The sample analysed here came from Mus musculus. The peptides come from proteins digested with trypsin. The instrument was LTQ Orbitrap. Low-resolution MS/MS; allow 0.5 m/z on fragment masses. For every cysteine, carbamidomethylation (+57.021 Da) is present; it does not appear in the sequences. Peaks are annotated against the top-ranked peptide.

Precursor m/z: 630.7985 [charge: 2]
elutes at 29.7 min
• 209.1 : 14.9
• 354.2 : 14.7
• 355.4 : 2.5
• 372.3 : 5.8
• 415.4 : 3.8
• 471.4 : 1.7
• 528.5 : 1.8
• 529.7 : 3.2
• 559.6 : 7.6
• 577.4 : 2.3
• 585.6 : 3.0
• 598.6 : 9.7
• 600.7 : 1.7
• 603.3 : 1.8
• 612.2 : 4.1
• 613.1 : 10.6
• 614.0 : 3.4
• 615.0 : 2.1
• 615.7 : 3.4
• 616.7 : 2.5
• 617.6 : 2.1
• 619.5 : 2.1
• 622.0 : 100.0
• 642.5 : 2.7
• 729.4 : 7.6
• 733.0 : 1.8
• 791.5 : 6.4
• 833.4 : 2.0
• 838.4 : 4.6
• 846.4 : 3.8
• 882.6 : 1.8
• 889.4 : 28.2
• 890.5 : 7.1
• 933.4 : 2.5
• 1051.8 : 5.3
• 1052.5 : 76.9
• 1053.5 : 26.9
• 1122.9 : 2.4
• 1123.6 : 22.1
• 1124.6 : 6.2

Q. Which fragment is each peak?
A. 415.4: y3, 528.5: y4, 642.5: y5, 729.4: y6, 889.4: y7, 1052.5: y8, 1123.6: y9, 209.1: b2, 372.3: b3, 846.4: b7, 933.4: b8, 354.2: b3-H2O, 622.0: p-H2O++, 355.4: b3-H2O isotope, 890.5: y7 isotope, 1053.5: y8 isotope, 1124.6: y9 isotope

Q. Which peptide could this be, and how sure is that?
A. HAYCSNLSFR(+6.02) - 99%